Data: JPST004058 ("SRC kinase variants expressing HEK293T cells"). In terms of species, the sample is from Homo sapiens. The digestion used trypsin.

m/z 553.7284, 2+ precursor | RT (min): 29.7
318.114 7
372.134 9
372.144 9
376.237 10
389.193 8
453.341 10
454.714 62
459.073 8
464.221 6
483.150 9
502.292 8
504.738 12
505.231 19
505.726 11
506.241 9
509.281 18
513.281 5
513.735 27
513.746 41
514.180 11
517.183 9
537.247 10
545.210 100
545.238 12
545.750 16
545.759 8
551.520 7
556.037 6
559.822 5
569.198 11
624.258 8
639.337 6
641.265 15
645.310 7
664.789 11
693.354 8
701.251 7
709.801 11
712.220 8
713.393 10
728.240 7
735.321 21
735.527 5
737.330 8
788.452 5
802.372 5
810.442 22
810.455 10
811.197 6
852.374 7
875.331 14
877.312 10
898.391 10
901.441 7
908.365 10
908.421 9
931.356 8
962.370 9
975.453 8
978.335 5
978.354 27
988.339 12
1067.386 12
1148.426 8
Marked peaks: 735.32 (y5), 978.35 (y6 +Y[Phospho]), 372.13 (b2 +KY[Phospho]), 728.24 (b4 +Y[Phospho]L), 875.33 (b5 +F), 504.74 (precursor-98^2+), 545.21 (precursor-17^2+)
Best match: KY[Phospho]Y[Phospho]LFGR
Confidence in the match: 98%
Mods: phosphorylation on Y2 and phosphorylation on Y3 | Formula: C47H69N11O16P2 | Precursor error: +2.1 ppm | Protein's organism: Homo sapiens | Observed mass: 1105.442 Da | Residues the ladder does not order: Y3-L4, G6-R7